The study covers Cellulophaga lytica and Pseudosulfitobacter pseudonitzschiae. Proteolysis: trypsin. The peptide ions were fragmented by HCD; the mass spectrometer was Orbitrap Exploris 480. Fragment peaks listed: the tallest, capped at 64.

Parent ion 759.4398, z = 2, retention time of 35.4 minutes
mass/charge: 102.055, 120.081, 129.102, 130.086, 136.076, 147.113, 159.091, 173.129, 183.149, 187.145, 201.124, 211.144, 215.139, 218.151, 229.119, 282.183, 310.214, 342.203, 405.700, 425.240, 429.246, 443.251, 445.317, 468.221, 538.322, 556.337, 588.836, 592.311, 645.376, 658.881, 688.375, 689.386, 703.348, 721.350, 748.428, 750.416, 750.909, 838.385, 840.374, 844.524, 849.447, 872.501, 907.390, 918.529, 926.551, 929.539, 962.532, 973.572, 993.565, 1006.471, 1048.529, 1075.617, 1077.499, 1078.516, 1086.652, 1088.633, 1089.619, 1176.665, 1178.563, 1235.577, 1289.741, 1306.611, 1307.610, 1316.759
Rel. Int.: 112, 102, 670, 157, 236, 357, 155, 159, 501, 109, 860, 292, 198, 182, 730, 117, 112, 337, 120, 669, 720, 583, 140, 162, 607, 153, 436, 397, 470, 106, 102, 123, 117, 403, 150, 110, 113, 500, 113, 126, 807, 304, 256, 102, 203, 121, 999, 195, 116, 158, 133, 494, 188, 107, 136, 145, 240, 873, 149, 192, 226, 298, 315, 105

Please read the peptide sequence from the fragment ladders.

At charge 2+, a precursor m/z of 759.4398 gives a neutral mass of 1516.865 Da.

y ions read from the C-terminal end; the starting point is water plus a proton (19.018):
y1 147.113: +128.095 = K
y2 218.151: +71.038 = A
y4 429.246: +211.095 = a gap (could be N + P, in either order)
y5 592.311: +163.065 = Y
y6 721.350: +129.039 = E
y7 849.447: +128.097 = K
y8 962.532: +113.085 = L/I
y9 1075.617: +113.085 = L/I
y10 1176.665: +101.048 = T
y11 1289.741: +113.076 = L/I
Remainder from the last y ion to MH+: 228.13 = a gap of unknown composition

Reading the b ions from the N-terminus, with a proton (1.007) as the start:
b2 229.119: +228.112 = a gap (could be D + L/I, or E + V, or M + P, in either order)
b3 342.203: +113.084 = L/I
b4 443.251: +101.048 = T
b5 556.337: +113.086 = L/I
b? 926.551: +370.214 = a gap of unknown composition
b? 1089.619: +163.068 = Y

Partial sequence: [228.112]LTLLKEY[211.095]AK. Leu and Ile weigh the same, so both are written L.

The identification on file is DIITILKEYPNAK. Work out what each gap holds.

- DI: calculated 228.111, observed 228.112
- PN: calculated 211.096, observed 211.095
The peptide's calculated mass is 1516.850 Da.

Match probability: 0.90
Identified fragments:
y8+: 962.532
y10+: 1176.665
a2+: 201.124
y7+: 849.447
b2+: 229.119
y4+: 429.246
y1-H2O+: 129.102
b4-H2O+: 425.240
b4+: 443.251
y9+: 1075.617
y11++: 645.376
y10++: 588.836
y6+: 721.350
y5+: 592.311
y1+: 147.113
b3+: 342.203
b9+: 1089.619
Y immonium: 136.076
y11+: 1289.741
b8+: 926.551
int(IT): 215.139
y2+: 218.151
y1-NH3+: 130.086
b5+: 556.337
y6-H2O+: 703.348
E immonium: 102.055
int(IT-CO): 187.145